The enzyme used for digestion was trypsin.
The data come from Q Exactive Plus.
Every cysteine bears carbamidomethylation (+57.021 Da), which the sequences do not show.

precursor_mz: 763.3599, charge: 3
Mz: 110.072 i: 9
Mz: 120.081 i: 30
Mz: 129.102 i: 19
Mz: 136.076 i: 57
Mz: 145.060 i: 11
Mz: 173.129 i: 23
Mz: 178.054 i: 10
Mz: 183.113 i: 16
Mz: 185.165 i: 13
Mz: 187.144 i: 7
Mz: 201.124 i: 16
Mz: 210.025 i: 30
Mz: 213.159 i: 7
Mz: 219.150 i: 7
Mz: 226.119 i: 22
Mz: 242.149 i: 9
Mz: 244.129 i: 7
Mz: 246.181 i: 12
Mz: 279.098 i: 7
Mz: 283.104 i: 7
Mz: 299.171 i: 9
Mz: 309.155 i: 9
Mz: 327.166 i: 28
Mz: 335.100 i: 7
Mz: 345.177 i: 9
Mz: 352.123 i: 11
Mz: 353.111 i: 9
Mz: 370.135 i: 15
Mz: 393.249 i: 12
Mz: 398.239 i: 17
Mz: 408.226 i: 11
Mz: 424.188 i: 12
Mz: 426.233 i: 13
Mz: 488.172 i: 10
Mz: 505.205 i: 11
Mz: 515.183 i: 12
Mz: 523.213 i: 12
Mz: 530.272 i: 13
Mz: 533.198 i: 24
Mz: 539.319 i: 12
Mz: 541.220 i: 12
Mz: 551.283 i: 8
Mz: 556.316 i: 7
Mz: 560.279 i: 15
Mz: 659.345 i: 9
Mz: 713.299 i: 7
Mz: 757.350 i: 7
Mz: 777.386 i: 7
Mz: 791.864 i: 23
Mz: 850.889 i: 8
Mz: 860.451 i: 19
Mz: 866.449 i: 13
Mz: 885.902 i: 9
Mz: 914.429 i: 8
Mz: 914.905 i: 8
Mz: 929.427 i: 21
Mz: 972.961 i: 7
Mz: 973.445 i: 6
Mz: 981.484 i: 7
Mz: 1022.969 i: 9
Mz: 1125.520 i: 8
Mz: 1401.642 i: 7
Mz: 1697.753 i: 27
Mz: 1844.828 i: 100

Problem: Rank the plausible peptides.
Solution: GSVTVFDSQGNAHDMSVYFVK (prob. 0.99)

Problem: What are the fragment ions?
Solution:
ion	m/z
y16	1844.828
imm. Y	136.076
imm. F	120.081
b4-H2O	327.166
y15	1697.753
VT-CO internal	173.129
y14(2+)	791.864
b3-H2O	226.119
y1-H2O	129.102
VT-H2O internal	183.113
VT internal	201.124
b5-H2O	426.233
y2	246.181
y3	393.249
b2	145.060
imm. H	110.072
y18(2+)	1022.969
b4	345.177
p-H2O(3+)	757.350
y4	556.316
b3	244.129

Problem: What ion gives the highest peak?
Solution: m/z 1844.828 represents y16, namely the last 16 residues (FDSQGNAHDMSVYFVK), charge 1+.